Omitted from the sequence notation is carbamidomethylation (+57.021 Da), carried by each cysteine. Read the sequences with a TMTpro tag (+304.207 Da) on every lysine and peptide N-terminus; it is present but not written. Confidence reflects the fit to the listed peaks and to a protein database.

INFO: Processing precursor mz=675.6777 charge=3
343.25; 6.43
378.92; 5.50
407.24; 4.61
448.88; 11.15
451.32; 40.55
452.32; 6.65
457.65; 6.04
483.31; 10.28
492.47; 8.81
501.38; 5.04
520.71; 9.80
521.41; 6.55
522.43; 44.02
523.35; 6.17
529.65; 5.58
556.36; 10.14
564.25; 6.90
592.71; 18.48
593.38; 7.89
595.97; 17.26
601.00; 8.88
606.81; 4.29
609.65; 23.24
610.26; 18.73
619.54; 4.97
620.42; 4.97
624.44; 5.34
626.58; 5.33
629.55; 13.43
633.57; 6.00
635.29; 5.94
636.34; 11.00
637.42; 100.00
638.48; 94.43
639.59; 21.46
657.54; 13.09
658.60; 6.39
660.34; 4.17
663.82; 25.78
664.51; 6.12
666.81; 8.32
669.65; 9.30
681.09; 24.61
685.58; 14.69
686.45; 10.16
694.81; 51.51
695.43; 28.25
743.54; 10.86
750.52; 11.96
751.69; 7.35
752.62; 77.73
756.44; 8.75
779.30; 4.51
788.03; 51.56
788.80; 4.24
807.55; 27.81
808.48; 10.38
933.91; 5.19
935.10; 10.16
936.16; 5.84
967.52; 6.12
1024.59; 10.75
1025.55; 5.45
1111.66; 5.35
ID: NHEAGTSGCGIDAK
Posterior probability: 0.99
Chemical formula: C71[13C]14H139N21[15N]4O29S
Precursor mass error: -6.4 ppm
Explained intensity: 56%
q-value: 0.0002
Protein match: Centrosomal protein of 170 kDa (CEP170, Q5SW79)
Position in protein: 204-217
Measured neutral mass: 2024.011 Da
Matched peaks:
451.32: y1
522.43: y2
637.42: y3
750.52: y4
807.55: y5
967.52: y6
1024.59: y7
1111.66: y8
606.81: y9^2
635.29: y10^2
343.25: b3^2
756.44: b4
378.92: b4^2
407.24: b5^2
501.38: b7^2
610.26: b9^2
694.81: b11^2
752.62: b12^2
788.03: b13^2
620.42: y3-17
492.47: b7-18^2
601.00: b9-18^2
629.55: b10-18^2
743.54: b12-18^2
556.36: b2 or y8^2
452.32: y1+i
523.35: y2+i
751.69: y4+i
808.48: y5+i
1025.55: y7+i

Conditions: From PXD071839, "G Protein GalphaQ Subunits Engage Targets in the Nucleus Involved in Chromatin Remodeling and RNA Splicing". The sample is from Homo sapiens. Conditions of this sample: strain: HEK293A; material: cells; extract: streptavidin pulldown of biotinylated proteins; multiplexed conditions: Galphaq(Q209L)-TurboID, Galphaq(wild type)-TurboID, TurboID-CaaX control. Proteins were subjected to digestion with trypsin. For these measurements the instrument was Orbitrap Fusion and fragmentation was done by CID. Low-resolution MS/MS; allow 0.5 m/z on fragment masses.